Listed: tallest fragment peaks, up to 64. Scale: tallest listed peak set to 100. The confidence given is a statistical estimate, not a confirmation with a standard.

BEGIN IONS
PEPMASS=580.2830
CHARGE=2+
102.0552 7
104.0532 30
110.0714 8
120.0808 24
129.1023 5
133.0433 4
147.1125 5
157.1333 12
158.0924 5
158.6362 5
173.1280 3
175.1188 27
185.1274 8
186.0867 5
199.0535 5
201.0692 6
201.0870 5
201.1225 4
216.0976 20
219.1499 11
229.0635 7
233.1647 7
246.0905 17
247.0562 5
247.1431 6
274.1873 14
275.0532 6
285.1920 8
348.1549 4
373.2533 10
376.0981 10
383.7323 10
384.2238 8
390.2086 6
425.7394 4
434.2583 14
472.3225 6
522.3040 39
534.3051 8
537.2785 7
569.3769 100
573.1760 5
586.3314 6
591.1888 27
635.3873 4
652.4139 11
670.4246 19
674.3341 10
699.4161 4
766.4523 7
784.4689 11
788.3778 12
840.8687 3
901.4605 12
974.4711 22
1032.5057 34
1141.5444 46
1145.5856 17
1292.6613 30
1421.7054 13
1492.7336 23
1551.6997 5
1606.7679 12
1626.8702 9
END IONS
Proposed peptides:
#1 C[Pyro-carbamidomethyl]MTNTPVVVR, probability 75%
#2 none of these, probability 25%
Measured neutral mass: 1158.551 Da
Fragment matches: {"immonium M": 104.0532, "y1-NH3": 158.0924, "y1": 175.1188, "a2": 247.0562, "y2": 274.1873, "b2": 275.0532, "y5²⁺": 285.1920, "y3": 373.2533, "b3": 376.0981, "y7-H2O²⁺": 383.7323, "y7-NH3²⁺": 384.2238, "y8-H2O²⁺": 434.2583, "y4": 472.3225, "y5": 569.3769, "b5-H2O": 573.1760, "b5": 591.1888, "y6-H2O": 652.4139, "y6": 670.4246, "y7-H2O": 766.4523, "y7": 784.4689}

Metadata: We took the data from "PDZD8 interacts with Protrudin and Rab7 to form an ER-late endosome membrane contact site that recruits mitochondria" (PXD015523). Taxonomy: Homo sapiens. Recorded for this sample: strain: HCT116; material: cells; treatment: DSP crosslinking; extract: immunoprecipitation, on-bead tryptic digest. The digesting enzyme was trypsin. Instrument | Q Exactive Plus. Processing: isotope clusters collapsed and converted to charge 1; other peaks left as measured.